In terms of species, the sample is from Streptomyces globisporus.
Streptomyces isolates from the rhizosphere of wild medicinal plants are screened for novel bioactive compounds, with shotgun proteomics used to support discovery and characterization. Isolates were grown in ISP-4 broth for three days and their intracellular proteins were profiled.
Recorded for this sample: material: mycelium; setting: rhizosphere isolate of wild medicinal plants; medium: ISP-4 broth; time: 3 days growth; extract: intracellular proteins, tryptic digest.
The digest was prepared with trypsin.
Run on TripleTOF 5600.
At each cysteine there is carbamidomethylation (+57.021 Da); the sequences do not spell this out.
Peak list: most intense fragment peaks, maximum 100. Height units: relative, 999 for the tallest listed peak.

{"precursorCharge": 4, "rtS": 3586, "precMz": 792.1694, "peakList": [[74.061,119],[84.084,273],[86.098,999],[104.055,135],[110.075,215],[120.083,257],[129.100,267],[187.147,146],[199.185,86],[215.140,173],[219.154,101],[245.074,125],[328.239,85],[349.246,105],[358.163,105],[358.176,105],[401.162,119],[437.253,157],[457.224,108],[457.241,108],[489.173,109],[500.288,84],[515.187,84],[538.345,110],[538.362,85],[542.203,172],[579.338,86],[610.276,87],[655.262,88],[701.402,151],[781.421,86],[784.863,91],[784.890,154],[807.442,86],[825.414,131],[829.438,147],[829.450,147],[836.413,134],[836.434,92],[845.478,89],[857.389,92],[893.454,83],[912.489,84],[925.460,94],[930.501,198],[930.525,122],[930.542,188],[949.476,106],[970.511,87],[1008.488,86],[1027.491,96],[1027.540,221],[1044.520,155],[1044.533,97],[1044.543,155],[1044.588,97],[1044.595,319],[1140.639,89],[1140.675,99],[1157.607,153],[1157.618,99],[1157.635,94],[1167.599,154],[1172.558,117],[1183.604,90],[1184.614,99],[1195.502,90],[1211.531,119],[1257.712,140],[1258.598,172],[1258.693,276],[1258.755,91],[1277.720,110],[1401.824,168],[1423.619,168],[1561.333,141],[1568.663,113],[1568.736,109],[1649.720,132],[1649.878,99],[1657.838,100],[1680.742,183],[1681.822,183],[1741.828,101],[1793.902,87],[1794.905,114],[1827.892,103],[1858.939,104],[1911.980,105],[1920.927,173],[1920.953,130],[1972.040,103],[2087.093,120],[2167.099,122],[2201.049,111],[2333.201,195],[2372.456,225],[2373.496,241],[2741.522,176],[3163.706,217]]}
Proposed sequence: [Carbamyl]-TMEHLGLKEEIEDILITLNTQYHLIR, less likely
Neutral mass: 3164.648 Da
Identified fragments: y(4) (538.345); y(5) (701.402); y(7) (930.525); y(8) (1044.543); y(9) (1157.635); y(10) (1258.693); b(4) (542.203); b(13) (1568.736); b(13)^2 (784.863); b(14) (1681.822); b(15) (1794.905); y(7)-H2O (912.489); y(7)-NH3^2 (457.241); y(8)-NH3 (1027.540); internal-IED (358.163); imm T (74.061); imm L/I (86.098); imm M (104.055)